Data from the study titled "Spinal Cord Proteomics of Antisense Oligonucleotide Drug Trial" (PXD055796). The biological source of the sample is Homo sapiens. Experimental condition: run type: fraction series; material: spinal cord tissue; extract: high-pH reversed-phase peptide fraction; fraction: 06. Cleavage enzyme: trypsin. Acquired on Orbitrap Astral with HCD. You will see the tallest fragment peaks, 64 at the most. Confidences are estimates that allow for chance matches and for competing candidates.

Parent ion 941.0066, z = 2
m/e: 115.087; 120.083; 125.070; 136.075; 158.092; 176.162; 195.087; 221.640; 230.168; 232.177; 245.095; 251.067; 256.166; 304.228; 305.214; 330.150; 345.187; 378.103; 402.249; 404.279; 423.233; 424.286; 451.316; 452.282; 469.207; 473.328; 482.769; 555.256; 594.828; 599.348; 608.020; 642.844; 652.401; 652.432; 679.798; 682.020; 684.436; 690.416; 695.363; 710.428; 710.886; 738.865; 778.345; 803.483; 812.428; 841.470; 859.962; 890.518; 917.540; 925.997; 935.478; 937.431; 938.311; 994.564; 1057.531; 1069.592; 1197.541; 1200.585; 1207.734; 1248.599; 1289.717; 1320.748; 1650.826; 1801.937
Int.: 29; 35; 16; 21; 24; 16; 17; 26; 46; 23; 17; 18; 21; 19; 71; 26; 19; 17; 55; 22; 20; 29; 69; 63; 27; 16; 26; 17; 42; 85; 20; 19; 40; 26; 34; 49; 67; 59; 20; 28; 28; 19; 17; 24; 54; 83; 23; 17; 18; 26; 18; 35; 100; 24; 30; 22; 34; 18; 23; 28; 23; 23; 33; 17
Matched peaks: 451.316 (y1) | 652.401 (y3) | 812.428 (y4) | 452.282 (b1) | 599.348 (b2) | 841.470 (b4) | 1069.592 (b6) | 424.286 (a1) | 684.436 (a3) | 120.083 (F immonium) | 305.214 (cleaved tag)
Hits:
#1 [TMTpro]-FFIEVEC[Carbamidomethyl]SNK[TMTpro], probability 99%
Modifications: a TMTpro tag on the N-terminus, carbamidomethylation on C7 and a TMTpro tag on K10
Molecular formula: C73[13C]14H135N15[15N]4O24S
Intensity explained: 30%
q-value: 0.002
Protein match: Cytosolic non-specific dipeptidase (CNDP2, Q96KP4)
Residues: 216-225
Termini: one end was not made by the enzyme
Stretches of unproven order: I3-E4, V5-E6, S8-N9